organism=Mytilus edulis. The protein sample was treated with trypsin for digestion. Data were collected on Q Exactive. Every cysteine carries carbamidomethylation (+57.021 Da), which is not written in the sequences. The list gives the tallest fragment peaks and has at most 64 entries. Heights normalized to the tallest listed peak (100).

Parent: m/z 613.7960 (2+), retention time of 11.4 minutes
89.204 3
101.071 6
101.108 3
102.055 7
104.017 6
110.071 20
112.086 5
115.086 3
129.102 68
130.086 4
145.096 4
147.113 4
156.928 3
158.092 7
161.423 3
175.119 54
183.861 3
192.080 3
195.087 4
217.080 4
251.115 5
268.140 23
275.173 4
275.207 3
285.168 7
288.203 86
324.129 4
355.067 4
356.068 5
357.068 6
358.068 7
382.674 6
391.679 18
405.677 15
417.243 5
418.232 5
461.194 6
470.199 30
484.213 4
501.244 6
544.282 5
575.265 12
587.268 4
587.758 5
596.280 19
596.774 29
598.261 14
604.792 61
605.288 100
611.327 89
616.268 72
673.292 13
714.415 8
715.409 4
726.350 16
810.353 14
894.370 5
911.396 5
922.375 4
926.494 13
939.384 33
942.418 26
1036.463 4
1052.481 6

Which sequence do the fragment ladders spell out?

Precursor neutral mass is 1225.577 Da (m/z 613.7960, charge state 2+).

The y series goes from the C-terminus, and its starting value is water plus a proton (19.018):
y1 175.119: +156.101 = R
y2 288.203: +113.084 = L/I
y3 417.243: +129.040 = E
y5 611.327: +194.084 = a gap consistent with G + H
y6 726.350: +115.023 = D
y8 942.418: +216.068 = a gap consistent with D + T, or E + S
Final y -> MH+: 284.17 = a gap consistent with Q + R

With a proton (1.007) as the starting point, the b ladder from the N-terminus reads:
b2 285.168: +284.161 = a gap consistent with Q + R
b4 501.244: +216.076 = a gap consistent with D + T, or E + S
b5 616.268: +115.024 = D
b6 673.292: +57.024 = G
b7 810.353: +137.061 = H
b8 939.384: +129.031 = E
b9 1052.481: +113.097 = L/I
MH+ - H2O - last b ion: 156.09 = R

From these steps alone: [gap 284.161][gap 216.076]DGHELR. I and L are not distinguished.

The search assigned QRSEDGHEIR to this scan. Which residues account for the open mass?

The gap of 284.161 is QR, calculated 284.160.
The gap of 216.076 is SE, calculated 216.075.
Whole peptide: calculated 1225.580 Da, measured 1225.577.

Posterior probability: 0.99
What each peak is: a1 101.07 | Imm-E 102.06 | Imm-H 110.07 | Imm-R-NH3 112.09 | y1-NH3 158.09 | y1 175.12 | int(GH) 195.09 | int(SE) 217.08 | b2-NH3 268.14 | b2 285.17 | y2 288.20 | int(GHE) 324.13 | b7++ 405.68 | y3 417.24 | b8-H2O++ 461.19 | b8++ 470.20 | b4-NH3 484.21 | b4 501.24 | b5-H2O 598.26 | precursor-H2O++ 604.79 | precursor-NH3++ 605.29 | y5 611.33 | b5 616.27 | b6 673.29 | y6 726.35 | b7 810.35 | a8 911.40 | b8-NH3 922.38 | b8 939.38 | y8 942.42 | b9 1052.48